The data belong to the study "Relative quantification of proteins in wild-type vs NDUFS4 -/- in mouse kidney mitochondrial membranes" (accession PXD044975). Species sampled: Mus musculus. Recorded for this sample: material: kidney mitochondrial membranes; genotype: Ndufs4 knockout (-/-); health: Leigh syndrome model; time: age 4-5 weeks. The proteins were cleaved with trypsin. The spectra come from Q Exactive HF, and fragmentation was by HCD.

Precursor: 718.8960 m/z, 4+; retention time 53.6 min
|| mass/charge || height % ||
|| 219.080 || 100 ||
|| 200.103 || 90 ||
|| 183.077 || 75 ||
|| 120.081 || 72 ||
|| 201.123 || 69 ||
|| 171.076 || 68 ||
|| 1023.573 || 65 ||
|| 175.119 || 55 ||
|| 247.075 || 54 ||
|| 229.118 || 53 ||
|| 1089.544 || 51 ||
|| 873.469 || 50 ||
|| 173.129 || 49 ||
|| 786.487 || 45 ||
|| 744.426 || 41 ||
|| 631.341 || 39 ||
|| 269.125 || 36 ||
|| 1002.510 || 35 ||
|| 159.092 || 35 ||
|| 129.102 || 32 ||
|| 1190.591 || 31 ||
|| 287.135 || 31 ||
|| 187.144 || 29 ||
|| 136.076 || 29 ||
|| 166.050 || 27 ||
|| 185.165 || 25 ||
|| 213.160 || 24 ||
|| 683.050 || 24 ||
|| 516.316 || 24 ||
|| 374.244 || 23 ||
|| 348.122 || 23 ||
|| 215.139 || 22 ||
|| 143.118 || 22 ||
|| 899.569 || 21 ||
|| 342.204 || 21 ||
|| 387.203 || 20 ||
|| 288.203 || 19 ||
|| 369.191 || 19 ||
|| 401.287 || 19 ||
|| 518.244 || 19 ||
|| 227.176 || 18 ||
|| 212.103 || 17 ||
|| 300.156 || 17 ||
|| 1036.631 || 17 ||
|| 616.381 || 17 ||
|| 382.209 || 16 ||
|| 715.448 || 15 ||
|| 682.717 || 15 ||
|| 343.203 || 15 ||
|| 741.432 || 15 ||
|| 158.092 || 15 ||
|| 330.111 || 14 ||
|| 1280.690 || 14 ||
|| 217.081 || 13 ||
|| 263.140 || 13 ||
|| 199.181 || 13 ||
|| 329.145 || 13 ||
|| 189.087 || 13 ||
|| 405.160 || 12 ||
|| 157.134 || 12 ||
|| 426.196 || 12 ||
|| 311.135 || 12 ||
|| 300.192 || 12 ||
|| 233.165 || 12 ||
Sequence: AQSLVEAQPNVDKLVEDHLAVQSLIR
Conf.: good
PTMs: none
Error: +3.3 ppm
Share of listed intensity explained: 35%
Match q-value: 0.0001
From protein: 2-oxoglutarate dehydrogenase complex component E1 (Ogdh, Q60597)
Residues: 110-135
Organism: Mus musculus
Neutral mass: 2871.555 Da
Residues the ladder does not order: A1-Q2, L4-Q8, P9-V15, E16-D17, Q22-S23
Marked peaks: 200.103 = b2 | 183.077 = b2-17 | 1023.573 = y18(2+) | 175.119 = y1 | 786.487 = y7 | 269.125 = b3-18 | 287.135 = b3 | 683.050 = y18(3+) M+1 | 899.569 = y8 | 342.204 = LVE internal | 288.203 = y2 | 401.287 = y3 | 300.156 = VEA internal | 1036.631 = y9 | 616.381 = y5 | 382.209 = b4-18 | 715.448 = y6 | 682.717 = y18(3+) | 158.092 = y1-17 | 1280.690 = y11 | 329.145 = EAQ internal | 426.196 = EAQP internal | 311.135 = EAQ-18 internal | 300.192 = SLV internal